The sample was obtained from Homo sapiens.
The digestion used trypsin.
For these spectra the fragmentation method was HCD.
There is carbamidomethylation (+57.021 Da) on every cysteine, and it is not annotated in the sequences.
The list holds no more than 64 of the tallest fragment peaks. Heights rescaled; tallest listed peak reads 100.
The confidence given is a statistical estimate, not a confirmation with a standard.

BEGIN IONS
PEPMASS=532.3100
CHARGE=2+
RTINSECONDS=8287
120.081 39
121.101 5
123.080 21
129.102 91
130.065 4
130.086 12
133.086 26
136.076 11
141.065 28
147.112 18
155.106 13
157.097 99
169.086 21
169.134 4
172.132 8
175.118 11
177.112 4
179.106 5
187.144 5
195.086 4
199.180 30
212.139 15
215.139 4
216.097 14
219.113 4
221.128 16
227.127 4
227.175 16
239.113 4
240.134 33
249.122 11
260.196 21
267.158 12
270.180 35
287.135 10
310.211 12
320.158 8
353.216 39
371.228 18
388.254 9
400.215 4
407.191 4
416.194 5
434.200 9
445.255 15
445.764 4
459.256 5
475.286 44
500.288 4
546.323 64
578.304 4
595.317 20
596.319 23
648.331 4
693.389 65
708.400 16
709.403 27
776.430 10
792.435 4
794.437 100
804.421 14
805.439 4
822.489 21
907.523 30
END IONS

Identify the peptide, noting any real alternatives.
(+43.01)-LLTFASQLK
Reliability: 0.99

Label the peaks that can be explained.
imm(F) (120.081), a1 (129.102), y1-NH3 (130.086), y1 (147.112), b1 (157.097), int LT-CO (187.144), int LT (215.139), int SQ (216.097), int FA (219.113), int TF-CO (221.128), int TF (249.122), y2 (260.196), b2 (270.180), int ASQ (287.135), int TFA (320.158), b3-H2O (353.216), b3 (371.228), y3 (388.254), int ASQL (400.215), int TFAS (407.191), int FASQ (434.200), y8-H2O++ (445.255), y4 (475.286), b4-H2O (500.288), y5 (546.323), y6 (693.389), y7-H2O (776.430), y7 (794.437), b7 (804.421), y8 (907.523)

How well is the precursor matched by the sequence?
Since the calculated m/z is 532.3109, the error works out to -1.8 ppm.

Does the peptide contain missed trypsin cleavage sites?
It has none.